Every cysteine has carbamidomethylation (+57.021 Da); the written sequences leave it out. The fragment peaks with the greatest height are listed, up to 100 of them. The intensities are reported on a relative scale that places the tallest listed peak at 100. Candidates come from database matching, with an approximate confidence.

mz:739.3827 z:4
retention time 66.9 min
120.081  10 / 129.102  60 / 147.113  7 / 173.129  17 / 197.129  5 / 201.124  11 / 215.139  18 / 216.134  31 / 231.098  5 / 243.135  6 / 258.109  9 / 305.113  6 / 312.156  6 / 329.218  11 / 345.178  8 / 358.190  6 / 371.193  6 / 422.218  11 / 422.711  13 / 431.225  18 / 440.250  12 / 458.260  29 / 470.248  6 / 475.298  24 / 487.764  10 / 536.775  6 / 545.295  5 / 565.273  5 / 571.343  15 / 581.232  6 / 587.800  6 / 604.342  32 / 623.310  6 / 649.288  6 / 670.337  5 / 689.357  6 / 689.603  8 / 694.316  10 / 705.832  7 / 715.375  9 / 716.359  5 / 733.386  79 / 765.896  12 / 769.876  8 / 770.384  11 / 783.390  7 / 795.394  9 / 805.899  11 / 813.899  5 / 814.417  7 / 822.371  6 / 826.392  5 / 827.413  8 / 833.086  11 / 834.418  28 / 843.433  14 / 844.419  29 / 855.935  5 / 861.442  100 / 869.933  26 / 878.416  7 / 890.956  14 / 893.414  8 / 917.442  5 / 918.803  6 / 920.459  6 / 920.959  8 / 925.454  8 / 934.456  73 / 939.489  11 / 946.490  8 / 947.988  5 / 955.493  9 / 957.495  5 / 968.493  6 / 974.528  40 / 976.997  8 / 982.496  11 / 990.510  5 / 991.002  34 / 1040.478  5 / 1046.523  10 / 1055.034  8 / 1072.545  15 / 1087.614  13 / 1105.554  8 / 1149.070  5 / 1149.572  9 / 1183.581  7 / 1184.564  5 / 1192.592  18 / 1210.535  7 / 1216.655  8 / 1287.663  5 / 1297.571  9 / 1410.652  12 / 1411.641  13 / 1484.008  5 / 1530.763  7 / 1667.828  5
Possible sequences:
#1 LSKELSSTEAQLHDAQELLQEETRAK [99%]
Modified residues: none; Formula: C124H208N36O47; Share of listed intensity explained: 79%; Protein: Myosin-14 (MYH14, Q7Z406); Position in protein: 1323-1348; Observed mass: 2953.502 Da; Residues whose order the peaks leave open: L1-S2, T23-A25
What each peak is: y_1-H2O at 129.10, y_1 at 147.11, a_2 at 173.13, b_2 at 201.12, int EL-CO at 215.14, int SK at 216.13, int TE at 231.10, int EL at 243.14, int QE at 258.11, b_3 at 329.22, int SKE at 345.18, y_6-H2O++ at 358.19, int QEL at 371.19, y_7-H2O++ at 422.22, y_7-NH3++ at 422.71, y_7++ at 431.23, b_4-H2O at 440.25, b_4 at 458.26, y_4 at 475.30, y_8++ at 487.76, b_5 at 571.34, b_11++ at 587.80, y_5 at 604.34, b_17+++ at 623.31, y_24++++ at 689.36, y_24++++ M+1 at 689.60, y_6-H2O at 715.38, y_6-NH3 at 716.36, y_6 at 733.39, y_13++ at 765.90, b_14++ at 770.38, y_21+++ at 795.39, b_15++ at 805.90, b_22+++ at 827.41, y_22+++ at 833.09, y_14++ at 834.42, y_7-H2O at 843.43, y_7-NH3 at 844.42, y_7 at 861.44, b_16++ at 869.93, y_15++ at 890.96, y_24+++ at 918.80, b_17-H2O++ at 925.45, b_17++ at 934.46, y_16-NH3++ at 946.49, b_9-H2O at 957.50, y_8 at 974.53, b_18-NH3++ at 982.50, y_17++ at 990.51, b_18++ at 991.00, b_10 at 1046.52, y_18++ at 1055.03, y_9 at 1087.61, y_19++ at 1105.55, y_20++ at 1149.07, y_20++ M+1 at 1149.57, y_21-H2O++ at 1183.58, y_21++ at 1192.59, y_10 at 1216.66, b_12 at 1287.66, y_13 at 1530.76, y_14 at 1667.83

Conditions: The sample analysed here came from Homo sapiens. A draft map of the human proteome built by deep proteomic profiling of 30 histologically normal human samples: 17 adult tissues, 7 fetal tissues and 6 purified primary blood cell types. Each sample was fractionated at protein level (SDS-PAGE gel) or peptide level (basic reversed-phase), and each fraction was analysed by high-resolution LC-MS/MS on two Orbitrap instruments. Recorded for this sample: clinical group: histologically normal; time: fetal; material: gut; extract: basic reversed-phase peptide fractionation; method: basic reversed-phase fractionation, LTQ Orbitrap Elite; fraction: 06. Digestion: trypsin. Fragmentation by HCD.